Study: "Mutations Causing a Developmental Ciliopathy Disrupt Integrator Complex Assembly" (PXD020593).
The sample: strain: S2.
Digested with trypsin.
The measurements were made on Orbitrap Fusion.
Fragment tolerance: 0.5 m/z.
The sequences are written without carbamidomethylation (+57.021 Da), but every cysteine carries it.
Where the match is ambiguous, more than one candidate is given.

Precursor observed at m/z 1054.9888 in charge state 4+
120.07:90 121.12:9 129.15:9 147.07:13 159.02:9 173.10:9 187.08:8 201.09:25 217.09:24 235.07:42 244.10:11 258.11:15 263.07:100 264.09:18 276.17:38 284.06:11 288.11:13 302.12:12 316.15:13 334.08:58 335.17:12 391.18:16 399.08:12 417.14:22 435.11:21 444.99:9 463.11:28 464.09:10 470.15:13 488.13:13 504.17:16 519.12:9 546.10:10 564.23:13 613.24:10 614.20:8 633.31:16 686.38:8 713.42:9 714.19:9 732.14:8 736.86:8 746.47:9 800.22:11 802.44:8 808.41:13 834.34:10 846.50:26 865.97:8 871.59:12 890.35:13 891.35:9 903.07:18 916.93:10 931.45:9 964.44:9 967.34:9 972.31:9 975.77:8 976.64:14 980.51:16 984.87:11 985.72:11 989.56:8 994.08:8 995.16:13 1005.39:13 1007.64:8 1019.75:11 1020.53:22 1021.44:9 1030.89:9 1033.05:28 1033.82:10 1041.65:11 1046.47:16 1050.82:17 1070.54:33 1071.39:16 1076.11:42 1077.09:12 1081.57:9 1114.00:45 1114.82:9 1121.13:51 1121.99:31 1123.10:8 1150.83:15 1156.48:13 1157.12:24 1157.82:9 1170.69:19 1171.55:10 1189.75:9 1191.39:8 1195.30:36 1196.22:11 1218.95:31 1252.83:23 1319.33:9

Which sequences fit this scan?
FDAETADELENRNENEVTTSFLAQLSTWDKEELDEK (0.99)

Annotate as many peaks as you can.
* 120.07 = imm F
* 147.07 = y1
* 159.02 = imm W
* 187.08 = y3-H2O²⁺
* 235.07 = a2
* 258.11 = y2-H2O
* 263.07 = b2
* 276.17 = y2
* 334.08 = b3
* 391.18 = y3
* 435.11 = a4
* 463.11 = b4
* 464.09 = b4 isotope
* 504.17 = y4
* 564.23 = b5
* 633.31 = y5
* 732.14 = b7-H2O
* 846.50 = y14²⁺
* 865.97 = b15-H2O²⁺
* 890.35 = y7
* 891.35 = y7 isotope
* 903.07 = y15²⁺
* 1005.39 = y8
* 1070.54 = y18²⁺
* 1076.11 = y27³⁺
* 1121.13 = y19²⁺
* 1170.69 = y20²⁺
* 1191.39 = y9
* 1195.30 = y30³⁺ or b31³⁺
* 1218.95 = y31³⁺